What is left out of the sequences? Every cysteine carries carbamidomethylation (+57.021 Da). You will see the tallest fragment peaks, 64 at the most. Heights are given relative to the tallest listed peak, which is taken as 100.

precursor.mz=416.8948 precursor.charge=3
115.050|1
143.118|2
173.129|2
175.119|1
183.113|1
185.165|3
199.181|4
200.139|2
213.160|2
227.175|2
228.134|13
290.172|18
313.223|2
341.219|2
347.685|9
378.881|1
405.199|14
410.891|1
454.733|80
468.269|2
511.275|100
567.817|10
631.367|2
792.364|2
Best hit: GGLLVDDFRTR, high
Calculated monoisotopic mass: 1247.6622 Da | Error: +0.3 ppm | Intensity explained: 97% | Bonds covered: 7 of 10 | Precursor neutral mass: 1247.663 Da
Ion assignments: {"115.050": "b2", "175.119": "y1", "185.165": "int(LV-CO)", "199.181": "int(LL-CO)", "200.139": "a3", "213.160": "int(LV)", "227.175": "int(LL)", "228.134": "b3", "290.172": "y4^2", "313.223": "a4", "341.219": "b4", "347.685": "y5^2", "378.881": "y9^3", "405.199": "y6^2", "410.891": "prec-H2O^3", "454.733": "y7^2", "511.275": "y8^2", "567.817": "y9^2", "792.364": "y6-NH3"}

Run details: Conditions of this sample: run type: standard. Tandem mass spectra were obtained by HCD. The peptides are synthetic standards.